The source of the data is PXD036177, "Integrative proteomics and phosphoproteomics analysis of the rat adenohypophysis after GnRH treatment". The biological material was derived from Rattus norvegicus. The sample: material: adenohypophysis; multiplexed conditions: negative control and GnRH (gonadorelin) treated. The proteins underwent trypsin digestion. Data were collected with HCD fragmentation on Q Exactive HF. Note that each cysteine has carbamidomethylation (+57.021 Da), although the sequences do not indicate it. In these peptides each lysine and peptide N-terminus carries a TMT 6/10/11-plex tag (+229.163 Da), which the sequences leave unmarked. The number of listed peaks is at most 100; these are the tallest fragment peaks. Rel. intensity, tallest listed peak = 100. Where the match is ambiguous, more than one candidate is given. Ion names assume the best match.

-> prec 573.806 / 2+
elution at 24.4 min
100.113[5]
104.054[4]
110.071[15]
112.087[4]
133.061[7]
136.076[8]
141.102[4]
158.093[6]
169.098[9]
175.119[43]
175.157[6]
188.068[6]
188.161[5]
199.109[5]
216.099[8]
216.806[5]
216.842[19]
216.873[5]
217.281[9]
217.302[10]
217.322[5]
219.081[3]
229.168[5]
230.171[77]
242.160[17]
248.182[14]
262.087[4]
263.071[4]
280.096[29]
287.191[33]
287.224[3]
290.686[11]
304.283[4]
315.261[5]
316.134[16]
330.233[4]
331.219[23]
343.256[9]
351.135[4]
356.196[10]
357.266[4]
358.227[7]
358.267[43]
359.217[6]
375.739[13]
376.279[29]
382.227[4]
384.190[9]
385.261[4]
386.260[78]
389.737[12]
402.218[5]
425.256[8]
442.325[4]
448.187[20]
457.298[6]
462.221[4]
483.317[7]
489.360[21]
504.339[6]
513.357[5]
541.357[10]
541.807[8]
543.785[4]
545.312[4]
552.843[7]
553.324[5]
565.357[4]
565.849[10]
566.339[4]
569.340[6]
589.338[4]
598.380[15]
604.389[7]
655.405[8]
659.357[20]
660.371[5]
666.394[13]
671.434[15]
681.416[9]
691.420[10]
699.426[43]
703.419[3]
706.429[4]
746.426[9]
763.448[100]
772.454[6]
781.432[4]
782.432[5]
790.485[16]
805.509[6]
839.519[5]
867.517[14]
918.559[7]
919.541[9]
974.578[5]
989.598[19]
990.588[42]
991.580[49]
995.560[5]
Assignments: 133.061 y1, 280.096 y2, 351.135 y3, 448.187 y4, 331.219 b1, 541.357 b3, 598.380 b4, 699.426 b5, 867.517 b7, 216.099 y2-CH4SO, 262.087 y2-H2O, 263.071 y2-NH3, 384.190 y4-CH4SO, 681.416 b5-H2O, 513.357 a3, 671.434 a5, 839.519 a7, 541.807 p-CH4SO++, 104.054 imm. M, 230.171 intact tag
Candidate: TPIGTPAM(ox)N
How sure: 90%
Other candidates: -
Mods: oxidation on M8 | Chemical formula: C46[13C]4H84N11[15N]O16S | Monoisotopic mass: 1145.5954 Da | Intensity explained: 25% | Backbone bonds with an ion: 7 of 8 | Peptide ends: one end was not made by the enzyme